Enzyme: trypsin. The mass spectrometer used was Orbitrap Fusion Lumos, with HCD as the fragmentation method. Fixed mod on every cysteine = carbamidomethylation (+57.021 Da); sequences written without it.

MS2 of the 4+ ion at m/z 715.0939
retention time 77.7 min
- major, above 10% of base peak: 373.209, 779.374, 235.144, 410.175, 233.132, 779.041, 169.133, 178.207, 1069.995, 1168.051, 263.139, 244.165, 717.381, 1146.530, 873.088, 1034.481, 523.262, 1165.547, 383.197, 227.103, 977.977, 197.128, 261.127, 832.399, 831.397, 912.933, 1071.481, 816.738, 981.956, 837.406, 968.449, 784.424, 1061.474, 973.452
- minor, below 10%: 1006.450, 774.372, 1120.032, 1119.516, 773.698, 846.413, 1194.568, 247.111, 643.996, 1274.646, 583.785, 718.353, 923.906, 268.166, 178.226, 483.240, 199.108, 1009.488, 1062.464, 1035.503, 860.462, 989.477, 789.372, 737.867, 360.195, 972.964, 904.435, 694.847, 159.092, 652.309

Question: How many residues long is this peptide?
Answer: 24 residues long.

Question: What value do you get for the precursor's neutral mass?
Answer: The expression (m/z − 1.00728) × 4 evaluates to 2856.346 Da.

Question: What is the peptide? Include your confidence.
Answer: YVM[Oxidation]LPVADQYNCIKHYEGSTVPEK
Probability: 99%

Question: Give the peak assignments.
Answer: 169.133 = int. PV-28; 197.128 = int. PV; 199.108 = int. PE-28; 227.103 = int. PE; 233.132 = int. M[Oxidation]L-28; 235.144 = a2; 247.111 = int. VM[Oxidation]; 261.127 = int. M[Oxidation]L; 263.139 = b2; 268.166 = int. PVA; 360.195 = int. VM[Oxidation]L; 373.209 = y3; 410.175 = b3; 523.262 = b4; 717.381 = y7; 774.372 = y13(2+); 779.041 = y20(3+); 779.374 = y20(3+) 13C; 816.738 = y21(3+); 831.397 = y14(2+); 846.413 = y8; 904.435 = b23(3+); 912.933 = y15(2+); 968.449 = y16-17(2+); 1009.488 = y9; 1034.481 = y17(2+); 1061.474 = y18-17(2+); 1062.464 = b17-17(2+); 1069.995 = y18(2+); 1119.516 = y19(2+); 1146.530 = y10; 1168.051 = y20(2+); 1274.646 = y11

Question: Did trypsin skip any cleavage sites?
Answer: 1 left uncut: after K14.

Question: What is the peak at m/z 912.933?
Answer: Peak m/z 912.933 -> y15(2+): the last 15 residues (YNCIKHYEGSTVPEK), charge 2+.

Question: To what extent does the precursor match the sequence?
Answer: Theory gives m/z 715.0938; the error is then +0.1 ppm.

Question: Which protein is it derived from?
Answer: Peptidase S1 domain-containing protein (EGK_12957, G7NQN4), residues 279 to 302 (other genes whose proteins hold it: 3).